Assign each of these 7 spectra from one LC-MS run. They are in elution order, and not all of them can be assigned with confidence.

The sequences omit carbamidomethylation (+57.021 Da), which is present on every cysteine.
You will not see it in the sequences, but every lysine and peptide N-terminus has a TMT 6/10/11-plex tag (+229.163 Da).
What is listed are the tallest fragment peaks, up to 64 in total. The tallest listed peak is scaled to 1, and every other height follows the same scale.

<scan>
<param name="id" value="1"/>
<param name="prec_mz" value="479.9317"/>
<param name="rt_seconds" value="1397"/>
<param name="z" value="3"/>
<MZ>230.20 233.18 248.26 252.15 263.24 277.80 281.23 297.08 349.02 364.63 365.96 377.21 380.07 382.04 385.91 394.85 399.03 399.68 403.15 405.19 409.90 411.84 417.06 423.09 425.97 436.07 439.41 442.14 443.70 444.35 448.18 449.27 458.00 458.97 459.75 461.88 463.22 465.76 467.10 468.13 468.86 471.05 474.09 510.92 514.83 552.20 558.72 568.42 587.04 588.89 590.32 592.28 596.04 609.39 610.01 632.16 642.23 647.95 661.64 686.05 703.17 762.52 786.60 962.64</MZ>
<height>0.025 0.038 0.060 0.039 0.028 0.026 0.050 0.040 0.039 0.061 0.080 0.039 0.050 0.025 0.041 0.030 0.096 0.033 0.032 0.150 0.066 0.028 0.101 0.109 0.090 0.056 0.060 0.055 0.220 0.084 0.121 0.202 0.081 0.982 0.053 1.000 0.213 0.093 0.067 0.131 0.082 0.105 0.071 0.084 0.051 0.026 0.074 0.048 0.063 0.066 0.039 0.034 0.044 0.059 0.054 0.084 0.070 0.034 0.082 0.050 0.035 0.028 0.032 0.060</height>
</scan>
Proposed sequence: none found

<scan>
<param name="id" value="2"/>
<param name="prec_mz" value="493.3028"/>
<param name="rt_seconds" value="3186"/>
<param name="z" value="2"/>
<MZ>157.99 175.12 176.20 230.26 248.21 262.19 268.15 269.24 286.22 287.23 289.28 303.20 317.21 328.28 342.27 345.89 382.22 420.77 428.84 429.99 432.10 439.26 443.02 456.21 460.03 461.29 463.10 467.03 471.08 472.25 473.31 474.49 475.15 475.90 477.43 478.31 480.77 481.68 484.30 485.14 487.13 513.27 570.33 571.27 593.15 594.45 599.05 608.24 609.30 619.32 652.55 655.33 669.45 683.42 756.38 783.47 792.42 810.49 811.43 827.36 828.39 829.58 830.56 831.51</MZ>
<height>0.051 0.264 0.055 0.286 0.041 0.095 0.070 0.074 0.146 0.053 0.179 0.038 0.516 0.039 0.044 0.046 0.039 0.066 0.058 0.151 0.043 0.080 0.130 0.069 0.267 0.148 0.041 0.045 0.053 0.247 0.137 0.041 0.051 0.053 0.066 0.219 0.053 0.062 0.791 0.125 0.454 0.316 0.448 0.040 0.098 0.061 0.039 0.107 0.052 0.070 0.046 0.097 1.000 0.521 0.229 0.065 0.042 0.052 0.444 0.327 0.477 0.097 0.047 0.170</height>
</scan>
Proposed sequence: SPVGLQR, probability 90%
Monoisotopic mass: 984.5919 Da
Organism: Paratrimastix pyriformis
Order not shown by the fragments: P2-V3
Peaks accounted for: y(1)-NH3 157.99, y(1) 175.12, a(1) 289.28, y(2) 303.20, b(1) 317.21, y(4)-NH3 456.21, y(4) 473.31, y(4) isotope 474.49, precursor-H2O^2+ 484.30, b(3) 513.27, b(4) 570.33, b(4) isotope 571.27, y(6) 669.45, b(5) 683.42, a(6) 783.47, b(6) 811.43

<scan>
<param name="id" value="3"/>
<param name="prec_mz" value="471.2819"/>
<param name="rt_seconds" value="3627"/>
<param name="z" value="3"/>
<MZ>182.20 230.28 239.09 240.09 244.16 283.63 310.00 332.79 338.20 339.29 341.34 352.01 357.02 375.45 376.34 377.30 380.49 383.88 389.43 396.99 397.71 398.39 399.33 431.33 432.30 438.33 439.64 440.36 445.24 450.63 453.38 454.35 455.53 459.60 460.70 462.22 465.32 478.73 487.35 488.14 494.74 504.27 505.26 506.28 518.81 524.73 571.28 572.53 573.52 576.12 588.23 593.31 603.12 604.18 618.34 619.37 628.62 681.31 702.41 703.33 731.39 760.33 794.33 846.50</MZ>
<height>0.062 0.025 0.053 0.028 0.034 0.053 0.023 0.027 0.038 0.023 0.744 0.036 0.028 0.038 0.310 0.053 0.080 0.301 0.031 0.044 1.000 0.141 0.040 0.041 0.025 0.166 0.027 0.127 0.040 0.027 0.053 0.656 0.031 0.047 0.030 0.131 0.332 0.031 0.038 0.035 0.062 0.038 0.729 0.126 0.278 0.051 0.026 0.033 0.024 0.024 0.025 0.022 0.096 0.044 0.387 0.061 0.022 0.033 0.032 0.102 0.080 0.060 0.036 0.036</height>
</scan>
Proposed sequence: AHQDLLEK, probability 95%
Monoisotopic mass: 1410.8237 Da
Organism: Paratrimastix pyriformis
Order not shown by the fragments: A1-H2
Peaks accounted for: b(4)^2+ 341.34, y(1) 376.34, y(1) isotope 377.30, b(5)^2+ 397.71, b(2) 438.33, b(6)^2+ 454.35, precursor-H2O^3+ 465.32, y(2) 505.26, y(2) isotope 506.28, b(7)^2+ 518.81, y(3) 618.34, y(3) isotope 619.37, b(4) 681.31, y(4) 731.39, b(5) 794.33, y(5) 846.50

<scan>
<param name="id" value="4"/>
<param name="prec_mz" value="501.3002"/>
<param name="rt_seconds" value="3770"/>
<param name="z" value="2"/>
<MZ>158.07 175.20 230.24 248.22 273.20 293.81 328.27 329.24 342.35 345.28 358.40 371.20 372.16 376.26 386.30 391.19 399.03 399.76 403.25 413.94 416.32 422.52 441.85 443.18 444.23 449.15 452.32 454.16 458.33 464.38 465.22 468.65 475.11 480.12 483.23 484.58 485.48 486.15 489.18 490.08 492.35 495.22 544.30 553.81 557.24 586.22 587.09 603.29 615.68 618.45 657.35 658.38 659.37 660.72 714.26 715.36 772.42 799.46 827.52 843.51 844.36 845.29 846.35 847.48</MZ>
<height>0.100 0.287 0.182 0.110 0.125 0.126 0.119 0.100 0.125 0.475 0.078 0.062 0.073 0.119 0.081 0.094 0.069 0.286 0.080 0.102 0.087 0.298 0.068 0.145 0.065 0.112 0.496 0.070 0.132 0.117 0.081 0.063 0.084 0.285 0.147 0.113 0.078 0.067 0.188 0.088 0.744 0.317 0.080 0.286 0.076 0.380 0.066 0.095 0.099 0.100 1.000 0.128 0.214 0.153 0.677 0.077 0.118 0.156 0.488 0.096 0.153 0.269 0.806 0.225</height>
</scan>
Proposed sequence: DLQAGLR, probability 90%
Monoisotopic mass: 1000.5868 Da
Organism: Paratrimastix pyriformis
Order not shown by the fragments: A4-G5
Peaks accounted for: y(1)-NH3 158.07, y(1) 175.20, y(3)-NH3 328.27, y(3) or b(1) 345.28, y(4) 416.32, b(2) 458.33, precursor-H2O^2+ 492.35, y(5) 544.30, b(3) 586.22, b(3) isotope 587.09, y(6) 657.35, y(6) isotope 658.38, b(5) 714.26, b(5) isotope 715.36, b(6) 827.52

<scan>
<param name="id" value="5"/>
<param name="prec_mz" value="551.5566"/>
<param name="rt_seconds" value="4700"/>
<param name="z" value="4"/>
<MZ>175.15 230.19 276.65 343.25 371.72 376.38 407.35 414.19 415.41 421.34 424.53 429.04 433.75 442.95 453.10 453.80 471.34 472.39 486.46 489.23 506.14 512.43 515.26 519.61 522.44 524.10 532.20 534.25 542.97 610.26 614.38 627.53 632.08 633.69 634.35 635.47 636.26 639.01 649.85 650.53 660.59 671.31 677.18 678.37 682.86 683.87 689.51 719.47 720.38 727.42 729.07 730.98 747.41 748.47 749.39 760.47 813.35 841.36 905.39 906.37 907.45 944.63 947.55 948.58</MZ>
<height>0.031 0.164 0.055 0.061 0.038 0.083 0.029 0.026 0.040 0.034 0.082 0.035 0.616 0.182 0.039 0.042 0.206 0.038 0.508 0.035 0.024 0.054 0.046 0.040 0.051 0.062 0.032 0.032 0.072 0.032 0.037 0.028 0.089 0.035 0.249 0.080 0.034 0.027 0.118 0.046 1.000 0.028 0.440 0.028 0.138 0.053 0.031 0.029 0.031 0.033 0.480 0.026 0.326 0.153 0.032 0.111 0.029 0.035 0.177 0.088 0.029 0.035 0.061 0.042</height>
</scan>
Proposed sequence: GLAYLHGKPFEQNDR, probability 95%
Monoisotopic mass: 2202.1951 Da
Order not shown by the fragments: G1-Y4, P9-E11, Q12-D14
Peaks accounted for: y(1) 175.15, b(8)^3+ 433.75, b(6)^2+ 442.95, b(3) or b(7)^2+ 471.34, y(10)^3+ 486.46, y(4) 532.20, y(8)^2+ 632.08, b(4) 634.35, b(4) isotope 635.47, b(8)^2+ 649.85, y(9)^2+ 660.59, b(14)^3+ 677.18, y(10)^2+ 729.07, b(5) 747.41, b(5) isotope 748.47, y(7) 905.39, y(7) isotope 906.37

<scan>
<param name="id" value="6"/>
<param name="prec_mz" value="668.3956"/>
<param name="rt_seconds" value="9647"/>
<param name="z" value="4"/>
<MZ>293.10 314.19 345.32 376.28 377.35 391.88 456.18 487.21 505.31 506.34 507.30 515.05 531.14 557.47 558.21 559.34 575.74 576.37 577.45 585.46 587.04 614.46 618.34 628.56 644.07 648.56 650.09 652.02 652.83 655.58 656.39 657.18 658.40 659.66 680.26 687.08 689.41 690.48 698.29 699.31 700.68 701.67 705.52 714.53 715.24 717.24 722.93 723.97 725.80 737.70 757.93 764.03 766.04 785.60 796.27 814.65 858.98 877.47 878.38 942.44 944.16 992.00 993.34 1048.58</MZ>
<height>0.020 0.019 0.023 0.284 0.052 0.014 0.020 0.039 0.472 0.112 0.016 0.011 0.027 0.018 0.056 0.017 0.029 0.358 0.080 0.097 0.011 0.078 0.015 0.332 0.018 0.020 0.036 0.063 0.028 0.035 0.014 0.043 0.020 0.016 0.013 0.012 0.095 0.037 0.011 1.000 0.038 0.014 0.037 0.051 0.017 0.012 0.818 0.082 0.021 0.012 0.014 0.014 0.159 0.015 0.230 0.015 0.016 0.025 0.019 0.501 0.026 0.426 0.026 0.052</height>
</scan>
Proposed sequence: VVKDDVLSLYYEVLAEK, probability 99%
Monoisotopic mass: 2669.5500 Da
Organism: Paratrimastix pyriformis
Order not shown by the fragments: V1-L9, Y11-E12
Peaks accounted for: y(4)^2+ 345.32, y(1) 376.28, y(1) isotope 377.35, y(2)-H2O 487.21, y(2) 505.31, y(2) isotope 506.34, y(3) 576.37, y(3) isotope 577.45, y(4) 689.41, y(4) isotope 690.48, b(9)-H2O^2+ 705.52, b(9)^2+ 714.53, b(10)^2+ 796.27, b(12)^2+ 942.44, b(13)^2+ 992.00

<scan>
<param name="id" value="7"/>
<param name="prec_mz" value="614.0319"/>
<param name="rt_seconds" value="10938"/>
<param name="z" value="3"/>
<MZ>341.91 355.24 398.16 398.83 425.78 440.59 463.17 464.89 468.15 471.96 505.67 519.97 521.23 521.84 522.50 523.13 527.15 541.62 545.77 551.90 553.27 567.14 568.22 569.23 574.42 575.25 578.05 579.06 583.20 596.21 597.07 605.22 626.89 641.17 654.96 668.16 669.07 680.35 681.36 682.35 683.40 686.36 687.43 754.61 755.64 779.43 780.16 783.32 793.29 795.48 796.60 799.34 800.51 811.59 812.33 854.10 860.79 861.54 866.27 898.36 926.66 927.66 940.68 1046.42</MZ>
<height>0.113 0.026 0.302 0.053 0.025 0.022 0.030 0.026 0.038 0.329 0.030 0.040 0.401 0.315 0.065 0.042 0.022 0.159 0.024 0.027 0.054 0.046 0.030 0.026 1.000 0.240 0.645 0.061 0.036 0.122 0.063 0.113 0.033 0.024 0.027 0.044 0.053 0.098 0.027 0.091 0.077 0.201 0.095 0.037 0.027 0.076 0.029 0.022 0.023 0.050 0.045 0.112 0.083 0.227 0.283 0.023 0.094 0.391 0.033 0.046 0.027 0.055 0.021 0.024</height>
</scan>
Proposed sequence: no peptide assigned

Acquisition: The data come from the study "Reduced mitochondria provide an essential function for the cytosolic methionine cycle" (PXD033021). The origin of the sample is Paratrimastix pyriformis. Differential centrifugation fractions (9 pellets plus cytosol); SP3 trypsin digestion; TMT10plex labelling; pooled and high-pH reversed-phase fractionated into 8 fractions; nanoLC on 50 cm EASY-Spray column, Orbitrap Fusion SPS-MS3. Recorded for this sample: material: cells; tmt channels: differential centrifugation subcellular fractions (LOPIT). The proteins had been digested by trypsin. The mass spectrometer used was Orbitrap Fusion, with CID as the fragmentation method. Expect fragment mass errors of up to 0.5 m/z.